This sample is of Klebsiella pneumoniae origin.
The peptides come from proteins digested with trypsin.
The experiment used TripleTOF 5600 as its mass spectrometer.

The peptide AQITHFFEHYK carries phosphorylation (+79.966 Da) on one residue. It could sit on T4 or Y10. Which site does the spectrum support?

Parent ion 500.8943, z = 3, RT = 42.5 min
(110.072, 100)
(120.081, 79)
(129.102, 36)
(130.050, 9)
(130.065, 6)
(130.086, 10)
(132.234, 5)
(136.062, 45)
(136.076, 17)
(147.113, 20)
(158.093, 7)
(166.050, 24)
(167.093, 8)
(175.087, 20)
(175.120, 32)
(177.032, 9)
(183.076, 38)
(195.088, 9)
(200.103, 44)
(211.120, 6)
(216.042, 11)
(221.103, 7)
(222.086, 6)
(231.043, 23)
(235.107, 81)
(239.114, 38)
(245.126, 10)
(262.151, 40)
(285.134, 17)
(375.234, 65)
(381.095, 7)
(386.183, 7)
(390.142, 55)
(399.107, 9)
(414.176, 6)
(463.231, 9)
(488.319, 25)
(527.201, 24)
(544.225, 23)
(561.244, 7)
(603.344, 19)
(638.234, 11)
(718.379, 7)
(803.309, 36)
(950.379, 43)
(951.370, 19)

The modification must be on Y10, not on T4, to fit y(2) at 390.142, y(5) at 803.309 and y(6) at 950.379. The modification resides on Y10; written in full, AQITHFFEHY[Phospho]K.

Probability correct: 0.99
What each peak is: immonium H at 110.072 | immonium F at 120.081 | y(1)-H2O at 129.102 | y(1)-NH3 at 130.086 | immonium Y at 136.076 | y(1) at 147.113 | b(2)-NH3 at 183.076 | b(2) at 200.103 | TH-CO internal at 211.120 | immonium Y(ph) at 216.042 | TH-H2O internal at 221.103 | TH internal at 239.114 | HF internal at 285.134 | HY[Phospho] internal at 381.095 | THF internal at 386.183 | y(2) at 390.142 | FEH internal at 414.176 | y(3) at 527.201 | y(7)++ at 544.225 | HFFE internal at 561.244 | y(4)-H2O at 638.234 | y(5) at 803.309 | y(6) at 950.379